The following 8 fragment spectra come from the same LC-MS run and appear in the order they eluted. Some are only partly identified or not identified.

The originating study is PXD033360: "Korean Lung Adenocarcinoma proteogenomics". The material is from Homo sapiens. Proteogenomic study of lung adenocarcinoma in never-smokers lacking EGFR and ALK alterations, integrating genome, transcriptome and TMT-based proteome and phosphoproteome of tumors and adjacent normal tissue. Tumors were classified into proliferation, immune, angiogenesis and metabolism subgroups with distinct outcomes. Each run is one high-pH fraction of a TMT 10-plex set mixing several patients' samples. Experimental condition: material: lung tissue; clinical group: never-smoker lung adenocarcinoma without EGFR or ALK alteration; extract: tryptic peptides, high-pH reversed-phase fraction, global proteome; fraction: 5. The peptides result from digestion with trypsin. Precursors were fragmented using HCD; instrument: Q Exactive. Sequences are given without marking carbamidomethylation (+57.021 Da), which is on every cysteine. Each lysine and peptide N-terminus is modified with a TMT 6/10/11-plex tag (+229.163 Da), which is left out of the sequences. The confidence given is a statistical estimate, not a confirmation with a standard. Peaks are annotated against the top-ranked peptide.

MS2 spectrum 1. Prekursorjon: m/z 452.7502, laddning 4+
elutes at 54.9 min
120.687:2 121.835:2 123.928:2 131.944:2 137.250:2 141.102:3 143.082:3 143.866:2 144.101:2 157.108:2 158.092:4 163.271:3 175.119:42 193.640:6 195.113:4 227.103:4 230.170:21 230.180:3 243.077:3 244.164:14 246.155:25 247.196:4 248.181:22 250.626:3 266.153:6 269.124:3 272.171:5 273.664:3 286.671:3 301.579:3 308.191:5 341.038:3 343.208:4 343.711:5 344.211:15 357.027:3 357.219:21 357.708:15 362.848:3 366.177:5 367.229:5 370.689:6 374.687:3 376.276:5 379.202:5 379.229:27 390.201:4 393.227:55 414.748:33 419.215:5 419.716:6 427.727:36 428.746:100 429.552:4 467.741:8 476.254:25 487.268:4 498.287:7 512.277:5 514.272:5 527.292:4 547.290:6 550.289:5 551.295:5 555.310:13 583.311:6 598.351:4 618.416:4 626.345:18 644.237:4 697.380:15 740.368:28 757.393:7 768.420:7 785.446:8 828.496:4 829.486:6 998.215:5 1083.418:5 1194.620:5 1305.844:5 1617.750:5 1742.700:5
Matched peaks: b7++ = 428.746, b6++ = 393.227, y1+ = 175.119, y7++ = 427.727, y6-NH3+ = 740.368, y8++ = 476.254, y2+ = 246.155, intact tag = 230.170, b4-NH3+ = 626.345, b5-NH3+ = 697.380, b5++ = 357.708, b3-NH3+ = 555.310, b6+ = 785.446, y8-NH3++ = 467.741, y6+ = 757.393, b6-NH3+ = 768.420, b2-NH3+ = 498.287, y4++ = 266.153, b1++ = 193.640, y6-NH3++ = 370.689, y7-NH3++ isotope = 419.716, y10++ = 547.290, y7-NH3++ = 419.215, y6++ = 379.202, y4-NH3+ = 514.272, int. PE = 227.103, int. PP = 195.113, y1-NH3+ = 158.092, b3++ = 286.671, int. AA = 143.082, y1-H2O+ = 157.108
Interpretation: REGAAAAPPPEREAR via the M+1 peak, probability 99%
Bonds covered: 10 of 14 | Order taken from the database: E2-G3, P10-E11, R12-E13

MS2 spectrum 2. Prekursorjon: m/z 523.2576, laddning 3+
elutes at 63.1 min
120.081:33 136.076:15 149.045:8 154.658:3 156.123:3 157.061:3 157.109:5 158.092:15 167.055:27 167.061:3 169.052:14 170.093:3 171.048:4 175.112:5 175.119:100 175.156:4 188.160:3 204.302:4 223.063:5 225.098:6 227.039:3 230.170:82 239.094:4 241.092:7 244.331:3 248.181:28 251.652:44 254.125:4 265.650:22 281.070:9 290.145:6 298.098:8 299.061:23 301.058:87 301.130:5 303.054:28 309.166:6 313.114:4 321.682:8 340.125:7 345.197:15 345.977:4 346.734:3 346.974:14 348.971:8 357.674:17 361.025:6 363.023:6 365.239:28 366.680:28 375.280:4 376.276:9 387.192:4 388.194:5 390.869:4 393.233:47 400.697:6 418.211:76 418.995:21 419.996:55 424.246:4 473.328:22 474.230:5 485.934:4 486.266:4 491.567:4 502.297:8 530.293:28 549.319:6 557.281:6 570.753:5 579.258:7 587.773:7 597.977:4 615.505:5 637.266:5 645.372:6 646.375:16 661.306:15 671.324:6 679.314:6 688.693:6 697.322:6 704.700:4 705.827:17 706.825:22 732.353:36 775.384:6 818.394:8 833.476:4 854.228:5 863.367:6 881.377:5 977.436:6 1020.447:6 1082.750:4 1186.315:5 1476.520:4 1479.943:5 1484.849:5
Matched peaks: y1+ = 175.119, intact tag = 230.170, b1+ = 393.233, b4+ = 732.353, imm(F) = 120.081, a1+ = 365.239, b4++ = 366.680, b2+ = 530.293, b2++ = 265.650, b4-H2O++ = 357.674, y1-NH3+ = 158.092, imm(Y) = 136.076, y6-NH3+ = 818.394, a2+ = 502.297, y9++ = 587.773, y9-NH3++ = 579.258, int. HSD = 340.125, y5-NH3+ = 671.324, y4-NH3+ = 557.281, y2+ = 290.145, y8-NH3+ = 1020.447, b3++ = 309.166, y1-H2O+ = 157.109
Interpretation: YHSDFNRQDR via the M+1 peak, probability 98%
Bonds covered: 6 of 9 | Order taken from the database: F5-Q8

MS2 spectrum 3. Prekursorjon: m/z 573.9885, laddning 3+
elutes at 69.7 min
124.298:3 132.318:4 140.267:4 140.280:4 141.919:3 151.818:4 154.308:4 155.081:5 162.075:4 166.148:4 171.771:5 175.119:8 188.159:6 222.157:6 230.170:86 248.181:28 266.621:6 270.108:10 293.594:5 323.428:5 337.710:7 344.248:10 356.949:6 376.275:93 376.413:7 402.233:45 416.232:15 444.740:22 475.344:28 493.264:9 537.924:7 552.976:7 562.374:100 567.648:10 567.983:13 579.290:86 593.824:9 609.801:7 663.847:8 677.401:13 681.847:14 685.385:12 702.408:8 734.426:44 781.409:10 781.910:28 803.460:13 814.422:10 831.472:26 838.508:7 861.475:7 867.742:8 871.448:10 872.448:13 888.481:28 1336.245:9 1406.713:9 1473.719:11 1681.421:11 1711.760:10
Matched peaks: y3+ = 562.374, y1+ = 376.275, b9++ = 579.290, intact tag = 230.170, y5+ = 734.426, b6+ = 888.481, y2+ = 475.344, y6+ = 831.472, b6++ = 444.740, b5++ = 416.232, y4+ = 677.401, precursor-NH3+++ = 567.983, b6-NH3+ isotope = 872.448, b4-NH3+ = 685.385, precursor-H2O+++ = 567.648, b5-NH3+ = 814.422, int. PGD = 270.108, b6-NH3+ = 871.448, b7++ = 493.264, b4+ = 702.408, int. GP = 155.081
Interpretation: RTSQEGPGDSVK via the M+1 peak, probability 99%
Bonds covered: 8 of 11 | Order taken from the database: R1-Q4

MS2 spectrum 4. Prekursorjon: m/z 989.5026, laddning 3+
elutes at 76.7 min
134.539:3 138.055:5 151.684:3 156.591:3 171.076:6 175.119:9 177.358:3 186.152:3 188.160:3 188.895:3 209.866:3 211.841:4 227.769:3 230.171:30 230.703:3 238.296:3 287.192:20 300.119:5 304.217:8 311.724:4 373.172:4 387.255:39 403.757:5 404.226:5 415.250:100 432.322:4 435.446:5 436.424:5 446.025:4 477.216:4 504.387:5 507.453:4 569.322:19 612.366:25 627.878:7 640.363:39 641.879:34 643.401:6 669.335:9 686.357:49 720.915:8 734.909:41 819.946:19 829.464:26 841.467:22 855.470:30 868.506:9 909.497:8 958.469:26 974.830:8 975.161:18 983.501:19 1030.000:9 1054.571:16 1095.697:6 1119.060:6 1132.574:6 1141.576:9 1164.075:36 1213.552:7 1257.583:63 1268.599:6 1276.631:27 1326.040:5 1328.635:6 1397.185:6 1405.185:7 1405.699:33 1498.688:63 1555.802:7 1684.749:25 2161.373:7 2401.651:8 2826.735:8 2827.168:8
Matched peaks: none
Interpretation: no reliable match

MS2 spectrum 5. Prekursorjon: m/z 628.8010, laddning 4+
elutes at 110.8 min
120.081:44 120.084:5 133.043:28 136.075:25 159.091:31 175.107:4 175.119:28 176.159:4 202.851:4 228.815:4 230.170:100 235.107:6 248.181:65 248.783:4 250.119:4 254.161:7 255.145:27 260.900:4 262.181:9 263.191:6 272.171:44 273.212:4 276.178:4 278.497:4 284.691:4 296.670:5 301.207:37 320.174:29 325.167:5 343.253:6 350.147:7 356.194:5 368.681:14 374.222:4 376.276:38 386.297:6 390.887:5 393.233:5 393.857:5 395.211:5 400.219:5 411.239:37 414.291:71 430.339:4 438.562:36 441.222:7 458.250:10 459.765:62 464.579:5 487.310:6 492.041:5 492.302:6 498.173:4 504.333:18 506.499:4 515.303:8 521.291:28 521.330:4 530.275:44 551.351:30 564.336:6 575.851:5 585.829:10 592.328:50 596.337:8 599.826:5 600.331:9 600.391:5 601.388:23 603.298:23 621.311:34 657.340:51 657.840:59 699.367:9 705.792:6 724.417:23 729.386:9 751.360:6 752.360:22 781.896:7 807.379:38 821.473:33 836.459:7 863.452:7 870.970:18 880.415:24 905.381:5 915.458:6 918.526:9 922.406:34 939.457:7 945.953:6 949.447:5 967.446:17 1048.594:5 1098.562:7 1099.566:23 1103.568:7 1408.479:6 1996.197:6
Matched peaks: intact tag = 230.170, b2+ = 414.291, b9++ isotope = 657.840, b9++ = 657.340, imm(F) = 120.081, y2+ = 272.171, y6+ = 807.379, b1+ = 301.207, b9+++ = 438.562, y4+ = 621.311, y7+ = 922.406, imm(W) = 159.091, b3+ = 551.351, y1+ = 175.119, imm(C(cam)) = 133.043, y2-NH3+ = 255.145, imm(Y) = 136.075, int. PRPHD = 603.298, y3+ = 458.250, b8++ isotope = 600.331, int. PHD = 350.147, y2-H2O+ = 254.161, y3-NH3+ = 441.222, a2+ = 386.297, b8++ = 599.826, y7-NH3+ = 905.381, b8+++ = 400.219, b4++ = 356.194, a1+ = 273.212, b3++ = 276.178
Interpretation: AIHCPRPHDFEN[Deamidated]GEYWPR via the M+1 peak, probability 90%
Bonds covered: 12 of 17 | Order taken from the database: P5-H8, F10-E11, G13-E14

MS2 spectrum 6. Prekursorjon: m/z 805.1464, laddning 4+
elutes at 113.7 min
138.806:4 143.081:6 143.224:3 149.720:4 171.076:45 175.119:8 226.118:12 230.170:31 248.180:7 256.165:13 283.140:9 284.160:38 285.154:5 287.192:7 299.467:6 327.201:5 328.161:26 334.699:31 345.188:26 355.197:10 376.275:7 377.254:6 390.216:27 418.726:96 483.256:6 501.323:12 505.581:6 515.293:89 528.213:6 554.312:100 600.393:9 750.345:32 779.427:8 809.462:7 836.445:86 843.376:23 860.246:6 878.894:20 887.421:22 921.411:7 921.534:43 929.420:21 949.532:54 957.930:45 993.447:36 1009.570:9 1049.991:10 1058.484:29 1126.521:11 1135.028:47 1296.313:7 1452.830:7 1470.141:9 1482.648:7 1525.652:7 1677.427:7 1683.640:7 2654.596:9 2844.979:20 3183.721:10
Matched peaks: b4+ = 554.312, y5+ = 515.293, b7+ = 836.445, b8+ = 949.532, y24++ = 1135.028, int. P[Oxidation]G = 171.076, y20++ = 957.930, a8+ = 921.534, int. GLP[Oxidation] = 284.160, y21++ = 993.447, y15++ = 750.345, intact tag = 230.170, y11+ = 1058.484, y3+ = 345.188, y3-NH3+ = 328.161, y17++ = 843.376, y9+ = 887.421, y19++ = 929.420, y18++ = 878.894, int. PQ = 226.118, y24-NH3++ = 1126.521, int. P[Oxidation]GLA = 355.197, y22++ = 1049.991, int. GPQ = 283.140, b6+ = 779.427, y1+ = 175.119, y15-NH3+ = 1482.648, b1+ = 287.192, int. P[Oxidation]G-CO = 143.081
Interpretation: GPP[Oxidation]GPQGLP[Oxidation]GLAGTAGEP[Oxidation]GRDGNP[Oxidation]GSDGLP[Oxidation]GR, probability 70%; something else, probability 30%

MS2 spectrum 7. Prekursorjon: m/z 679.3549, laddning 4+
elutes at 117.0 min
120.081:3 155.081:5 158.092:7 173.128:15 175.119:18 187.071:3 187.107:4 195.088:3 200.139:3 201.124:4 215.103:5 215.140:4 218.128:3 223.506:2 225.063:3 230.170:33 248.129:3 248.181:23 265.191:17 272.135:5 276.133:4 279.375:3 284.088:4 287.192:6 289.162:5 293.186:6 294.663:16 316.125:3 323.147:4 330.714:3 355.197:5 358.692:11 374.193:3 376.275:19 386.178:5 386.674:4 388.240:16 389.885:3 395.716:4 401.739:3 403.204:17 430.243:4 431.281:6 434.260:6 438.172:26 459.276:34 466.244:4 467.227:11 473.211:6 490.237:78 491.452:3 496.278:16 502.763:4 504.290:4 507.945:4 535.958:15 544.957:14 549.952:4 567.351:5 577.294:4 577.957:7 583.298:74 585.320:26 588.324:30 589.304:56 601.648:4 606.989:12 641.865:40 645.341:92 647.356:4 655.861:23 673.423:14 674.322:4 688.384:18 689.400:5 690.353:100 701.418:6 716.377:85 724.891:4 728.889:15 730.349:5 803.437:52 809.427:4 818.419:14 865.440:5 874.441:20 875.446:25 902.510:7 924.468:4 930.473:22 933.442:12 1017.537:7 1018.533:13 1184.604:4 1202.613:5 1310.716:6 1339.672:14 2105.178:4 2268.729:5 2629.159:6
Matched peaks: y7+ = 690.353, b5+ = 645.341, b6+ = 716.377, y5+ = 490.237, y6+ = 589.304, y8+ = 803.437, b3+ = 459.276, intact tag = 230.170, b4+ = 588.324, int. HGQD = 438.172, b8+ = 930.473, a6+ = 688.384, y1+ = 175.119, y4+ = 403.204, b2+ = 388.240, int. TV-CO = 173.128, y13+ = 1339.672, y10+ isotope = 1018.533, y1-NH3+ = 158.092, y10+ = 1017.537, y9+ = 902.510, y5-NH3+ = 473.211, b1+ = 287.192, a3+ = 431.281, b12-CH4SO+ = 1310.716, y3-NH3+ = 272.135, y3+ = 289.162, y12+ = 1202.613, y4-NH3+ = 386.178, int. VD = 215.103, int. TV = 201.124, int. HGQ = 323.147, y12-H2O+ = 1184.604, int. VS = 187.107, int. IT = 215.140, int. SNGG = 316.125, int. EG = 187.071, int. HG = 195.088
Interpretation: GTAEGAVDAM[Oxidation]LLHGQDVITVSNGGR via the M+1 peak, probability 90%
Bonds covered: 18 of 24 | Order taken from the database: V7-D8, A9-L12, G14-Q15

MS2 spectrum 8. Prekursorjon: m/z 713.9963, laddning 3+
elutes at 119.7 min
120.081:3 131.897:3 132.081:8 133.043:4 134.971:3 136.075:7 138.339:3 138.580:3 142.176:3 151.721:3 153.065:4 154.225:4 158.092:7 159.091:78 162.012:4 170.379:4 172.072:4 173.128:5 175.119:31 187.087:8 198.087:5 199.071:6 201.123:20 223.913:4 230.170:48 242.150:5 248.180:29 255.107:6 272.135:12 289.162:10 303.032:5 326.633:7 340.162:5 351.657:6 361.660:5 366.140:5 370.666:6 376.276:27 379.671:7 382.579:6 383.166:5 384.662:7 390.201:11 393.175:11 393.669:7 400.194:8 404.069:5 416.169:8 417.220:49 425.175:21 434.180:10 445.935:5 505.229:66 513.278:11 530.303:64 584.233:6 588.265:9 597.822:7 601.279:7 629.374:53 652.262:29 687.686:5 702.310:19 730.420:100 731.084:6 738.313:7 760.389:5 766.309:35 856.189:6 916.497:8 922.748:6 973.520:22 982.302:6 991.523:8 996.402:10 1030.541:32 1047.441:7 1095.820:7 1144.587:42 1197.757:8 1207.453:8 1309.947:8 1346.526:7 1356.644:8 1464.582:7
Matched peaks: y6+ = 730.420, imm(W) = 159.091, b2+ = 505.229, y4+ = 530.303, y5+ = 629.374, y3+ = 417.220, intact tag = 230.170, y10+ = 1144.587, b4+ = 766.309, y9+ = 1030.541, y1+ = 175.119, b3+ = 652.262, y8+ = 973.520, int. TV = 201.123, b4-CH4SO+ = 702.310, y2-NH3+ = 272.135, b1+ = 390.201, y4-NH3+ = 513.278, y2+ = 289.162, b6+ = 996.402, b3-CH4SO+ = 588.265, y7+ = 916.497, y3-NH3+ = 400.194, b9-NH3+ = 1207.453, y1-NH3+ = 158.092, a4+ = 738.313, int. IQ = 242.150, int. TV-CO = 173.128, int. NG = 172.072, imm(C(cam)) = 133.043
Interpretation: CDM[Oxidation]NTENGGWTVIQNR, probability 99%
Bonds covered: 14 of 15 | Order taken from the database: T5-E6